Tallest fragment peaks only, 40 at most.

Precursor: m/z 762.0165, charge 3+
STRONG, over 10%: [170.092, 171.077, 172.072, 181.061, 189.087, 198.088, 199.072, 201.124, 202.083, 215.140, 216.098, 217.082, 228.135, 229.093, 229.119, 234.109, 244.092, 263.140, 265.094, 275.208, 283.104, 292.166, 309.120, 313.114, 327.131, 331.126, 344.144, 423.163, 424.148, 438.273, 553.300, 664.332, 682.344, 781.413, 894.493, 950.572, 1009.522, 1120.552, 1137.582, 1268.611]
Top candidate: (fo)-TSQNSELNNMQDLVEDYKK (prob. 85%)
PTMs: formylation on the N-terminus
Calculated mass: 2283.0325 Da
Mass error: -2.1 ppm
Backbone bonds with an ion: 10 of 18
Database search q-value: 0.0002
Protein match: Keratin, type II cytoskeletal 2 epidermal (KRT2, P35908)
Precursor neutral mass: 2283.028 Da
Residues whose order the peaks leave open: T1-S2, Q3-N9
Labelled peaks: 275.208 (y2 +KK); 438.273 (y3 +Y); 553.300 (y4 +D); 682.344 (y5 +E); 781.413 (y6 +V); 894.493 (y7 +L); 1009.522 (y8 +D); 1137.582 (y9 +Q); 1268.611 (y10 +M); 217.082 (b2 +(fo)-TS); 664.332 (y5-H2O); 1120.552 (y9-NH3); 199.072 (b2-H2O); 327.131 (b3-H2O); 189.087 (a2); 198.088 (internal SQ-H2O); 201.124 (internal DL-CO); 202.083 (internal NS); 216.098 (internal SQ); 228.135 (internal LN); 229.093 (internal NN); 229.119 (internal DL); 244.092 (internal QD); 292.166 (internal YK); 313.114 (internal NSE-H2O); 331.126 (internal NSE); 344.144 (internal VED)

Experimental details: The sample was taken from Sordaria macrospora. Sample details: material: mycelium, biotin affinity-enriched proteins; medium: Biomalt maize medium. Protease: trypsin. Data were collected on Q Exactive HF. Processing: isotope clusters collapsed and converted to charge 1; other peaks left as measured.